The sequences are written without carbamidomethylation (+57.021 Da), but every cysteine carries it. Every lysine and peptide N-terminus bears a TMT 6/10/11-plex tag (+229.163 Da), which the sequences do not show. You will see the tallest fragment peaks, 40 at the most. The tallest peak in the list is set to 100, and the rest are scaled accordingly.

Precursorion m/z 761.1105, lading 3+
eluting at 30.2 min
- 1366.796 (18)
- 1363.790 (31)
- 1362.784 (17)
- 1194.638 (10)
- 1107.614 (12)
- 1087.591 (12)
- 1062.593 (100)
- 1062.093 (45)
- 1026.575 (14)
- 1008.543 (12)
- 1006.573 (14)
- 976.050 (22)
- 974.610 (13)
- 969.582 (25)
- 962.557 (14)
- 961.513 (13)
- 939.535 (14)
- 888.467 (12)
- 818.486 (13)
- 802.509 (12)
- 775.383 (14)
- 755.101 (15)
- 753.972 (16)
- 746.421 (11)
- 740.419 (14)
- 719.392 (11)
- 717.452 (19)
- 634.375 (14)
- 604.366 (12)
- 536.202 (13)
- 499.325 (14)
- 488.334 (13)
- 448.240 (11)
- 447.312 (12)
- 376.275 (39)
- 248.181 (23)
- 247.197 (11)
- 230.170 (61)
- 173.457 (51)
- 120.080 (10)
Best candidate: TWEEIPALDKELK and a sodium ion in place of a proton (+21.982 Da), position not fixed by the fragments - 90%
Protein match: Maltose/maltodextrin-binding periplasmic protein (malE, P0AEX9)
Position in protein: 154-166
Assignments: 230.170 -> cleaved tag, 376.275 -> y1, 488.334 -> y4^2+, 753.972 -> y9^2+, 755.101 -> precursor-H2O^3+, 775.383 -> b4, 818.486 -> y10^2+, 888.467 -> b5, 976.050 -> y12^2+

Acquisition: The sample was sourced from Homo sapiens. Digestion protease: trypsin. Measured on Orbitrap Fusion (HCD).